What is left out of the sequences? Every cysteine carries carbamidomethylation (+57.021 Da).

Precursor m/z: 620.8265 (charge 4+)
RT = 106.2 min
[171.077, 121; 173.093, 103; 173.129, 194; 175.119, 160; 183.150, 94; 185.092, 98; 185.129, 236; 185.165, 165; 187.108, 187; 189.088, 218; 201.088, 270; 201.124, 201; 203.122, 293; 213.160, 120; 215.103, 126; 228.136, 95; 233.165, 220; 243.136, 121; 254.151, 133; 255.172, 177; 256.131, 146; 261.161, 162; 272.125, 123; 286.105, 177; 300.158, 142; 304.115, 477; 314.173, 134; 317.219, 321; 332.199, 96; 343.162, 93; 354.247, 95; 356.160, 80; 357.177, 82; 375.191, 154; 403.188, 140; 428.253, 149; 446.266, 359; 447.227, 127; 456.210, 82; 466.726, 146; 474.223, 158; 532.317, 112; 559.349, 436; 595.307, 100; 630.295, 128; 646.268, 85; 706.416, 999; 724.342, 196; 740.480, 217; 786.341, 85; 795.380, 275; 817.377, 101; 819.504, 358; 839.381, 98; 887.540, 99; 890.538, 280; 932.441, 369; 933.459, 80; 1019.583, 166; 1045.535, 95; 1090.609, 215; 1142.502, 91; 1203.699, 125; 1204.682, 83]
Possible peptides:
  TSDVAGDGTTTATVLAEAIFLEGLK, probability 99%
Mods: none
Elemental formula: C108H178N26O40
Error: +3.0 ppm
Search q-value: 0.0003
Observed mass: 2479.277 Da
Fragment annotation:
* 317.219 = y(3)
* 446.266 = y(4)
* 559.349 = y(5)
* 706.416 = y(6)
* 819.504 = y(7)
* 890.538 = y(8)
* 1019.583 = y(9)
* 1090.609 = y(10)
* 1203.699 = y(11)
* 189.088 = b(2)
* 304.115 = b(3)
* 403.188 = b(4)
* 474.223 = b(5)
* 646.268 = b(7)
* 428.253 = y(4)-H2O
* 171.077 = b(2)-H2O
* 286.105 = b(3)-H2O
* 456.210 = b(5)-H2O
* 786.341 = b(9)-H2O
* 375.191 = a(4)
* 173.093 = TA internal
* 173.129 = TV-CO internal
* 185.129 = LA internal
* 185.165 = VL-CO internal
* 187.108 = DV-CO internal
* 201.088 = AE internal
* 201.124 = TV internal
* 213.160 = VL internal
* 215.103 = DV internal
* 228.136 = VAG internal
* 233.165 = IF-CO internal
* 243.136 = LE internal
* 261.161 = IF internal
* 272.125 = AEA internal
* 300.158 = LEG internal
* 314.173 = LAE internal
* 332.199 = AIF internal
* 343.162 = DVAG internal
* 447.227 = FLEG internal

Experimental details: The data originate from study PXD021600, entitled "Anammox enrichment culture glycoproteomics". Species listed for the study: Candidatus Kuenenia stuttgartensis and Candidatus Brocadia sapporoensis. The sample: material: enrichment culture biomass. The digest was prepared with trypsin. How were the spectra acquired? On Q Exactive, using HCD.